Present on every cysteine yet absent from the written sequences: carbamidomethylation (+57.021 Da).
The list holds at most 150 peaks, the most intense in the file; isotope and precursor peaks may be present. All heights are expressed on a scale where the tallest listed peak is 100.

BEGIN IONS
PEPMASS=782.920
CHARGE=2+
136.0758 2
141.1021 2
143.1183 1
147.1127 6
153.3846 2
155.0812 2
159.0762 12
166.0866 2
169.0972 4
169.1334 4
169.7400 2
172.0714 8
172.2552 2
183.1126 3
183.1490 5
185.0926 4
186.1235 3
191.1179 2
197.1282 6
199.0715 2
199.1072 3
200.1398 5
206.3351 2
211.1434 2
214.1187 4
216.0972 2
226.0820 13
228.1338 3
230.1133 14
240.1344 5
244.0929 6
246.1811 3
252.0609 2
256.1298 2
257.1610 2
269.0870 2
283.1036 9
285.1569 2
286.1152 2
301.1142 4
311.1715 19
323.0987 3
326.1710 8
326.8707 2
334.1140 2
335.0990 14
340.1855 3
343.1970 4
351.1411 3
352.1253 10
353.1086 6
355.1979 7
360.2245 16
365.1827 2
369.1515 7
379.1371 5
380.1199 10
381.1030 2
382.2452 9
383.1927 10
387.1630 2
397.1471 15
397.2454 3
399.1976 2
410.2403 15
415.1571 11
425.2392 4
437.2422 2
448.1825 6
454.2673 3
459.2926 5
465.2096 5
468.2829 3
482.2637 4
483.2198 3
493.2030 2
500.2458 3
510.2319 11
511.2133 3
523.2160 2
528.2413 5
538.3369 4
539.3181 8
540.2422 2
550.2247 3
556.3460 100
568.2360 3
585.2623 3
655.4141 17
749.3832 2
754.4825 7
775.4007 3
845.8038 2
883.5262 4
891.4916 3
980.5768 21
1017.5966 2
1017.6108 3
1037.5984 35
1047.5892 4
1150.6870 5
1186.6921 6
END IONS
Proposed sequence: ENGNIGPEVVPVNVK
How sure: 0.99
Molecular formula: C68H113N19O23
Theoretical neutral mass: 1563.8257 Da
Share of listed intensity explained: 64%
Bonds covered: 13 of 14
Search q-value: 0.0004
Protein match: Acetyl-CoA acetyltransferase homolog, mitochondrial (kat-1, Q22100)
Position in protein: 209-223
Protein's organism: Caenorhabditis elegans
Observed mass: 1563.825 Da
Termini: one end was not made by the enzyme
Residues whose order the peaks leave open: E1-N2
Peak annotations:
- y5, 556.3460
- y10, 1037.5984
- y9, 980.5768
- int. PVN, 311.1715
- y6, 655.4141
- y3, 360.2245
- int. VPVN, 410.2403
- b4-H2O, 397.1471
- b2-H2O, 226.0820
- b4, 415.1571
- b5-H2O, 510.2319
- int. GPEV, 383.1927
- b3-H2O, 283.1036
- int. PEV, 326.1710
- y5-NH3, 539.3181
- int. NG, 172.0714
- y7, 754.4825
- b2, 244.0929
- y1, 147.1127
- int. VP, 197.1282
- y4, 459.2926
- int. NI-CO, 200.1398
- b5, 528.2413
- y11, 1150.6870
- int. VP-CO, 169.1334
- y3-NH3, 343.1970
- int. PEVV, 425.2392
- int. VN, 214.1187
- y8, 883.5262
- b3, 301.1142
- y2, 246.1811
- b5-NH3, 511.2133
- int. NI, 228.1338
- b6, 585.2623
- int. VN-CO, 186.1235
- a5, 500.2458
- b6-NH3, 568.2360
- int. GP, 155.0812
- int. NGNI, 399.1976
- a4, 387.1630
- int. NGN, 286.1152
- int. GNI, 285.1569
- a2, 216.0972

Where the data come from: The sample was taken from Caenorhabditis elegans. Sample details: strain: syp-4::ha(ie29); gfp::cosa-1(meIs8); genotype: HA-tagged SYP-4, GFP-tagged COSA-1; material: meiotic nuclei from germline; time: young adult (48 hours after L1); medium: peptone-enriched nematode growth medium with E. coli OP50; treatment: bait: anti-HA antibody (SYP-4::HA); extract: anti-HA immunoprecipitation, in-gel digestion. enzyme=chymotrypsin.